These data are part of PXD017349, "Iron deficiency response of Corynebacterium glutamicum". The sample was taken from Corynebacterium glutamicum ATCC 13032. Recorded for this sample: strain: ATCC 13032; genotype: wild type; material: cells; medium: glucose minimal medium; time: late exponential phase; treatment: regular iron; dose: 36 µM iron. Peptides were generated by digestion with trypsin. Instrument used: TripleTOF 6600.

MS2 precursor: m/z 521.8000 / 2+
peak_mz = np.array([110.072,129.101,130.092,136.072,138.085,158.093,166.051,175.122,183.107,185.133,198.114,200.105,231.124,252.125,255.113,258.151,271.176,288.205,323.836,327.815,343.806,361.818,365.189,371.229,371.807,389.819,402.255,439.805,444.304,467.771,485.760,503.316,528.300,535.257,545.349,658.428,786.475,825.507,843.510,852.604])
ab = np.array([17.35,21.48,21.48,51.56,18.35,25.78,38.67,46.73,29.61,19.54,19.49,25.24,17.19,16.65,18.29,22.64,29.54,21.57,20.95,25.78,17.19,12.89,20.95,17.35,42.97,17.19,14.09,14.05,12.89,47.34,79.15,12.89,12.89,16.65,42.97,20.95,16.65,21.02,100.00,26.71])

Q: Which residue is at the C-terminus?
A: Arginine [R].

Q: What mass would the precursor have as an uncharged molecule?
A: Taking the proton mass 1.00728 off the m/z and then multiplying by 2 gives 1041.585 Da.

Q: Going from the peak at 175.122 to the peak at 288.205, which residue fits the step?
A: The separation is 113.083, consistent with leucine or isoleucine (L/I) at residue mass 113.084.

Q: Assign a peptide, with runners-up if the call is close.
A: AQGQLTGVIR
Confidence in the match: highly likely

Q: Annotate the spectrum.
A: 158.093 = y1-NH3+, 175.122 = y1+, 200.105 = b2+, 271.176 = y2-NH3+, 288.205 = y2+, 371.229 = int(LTGV), 444.304 = y4+, 545.349 = y5+, 658.428 = y6+, 786.475 = y7+, 825.507 = y8-H2O+, 843.510 = y8+

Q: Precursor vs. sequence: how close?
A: The m/z calculates to 521.8038, so the error is -7.3 ppm.

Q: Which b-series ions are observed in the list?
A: b2.

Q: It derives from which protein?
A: Cytoplasmic protein (cgR_0075, A0AB72V770), residues 18 to 27.

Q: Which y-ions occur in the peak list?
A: y1, y2, y4, y5, y6, y7 and y8.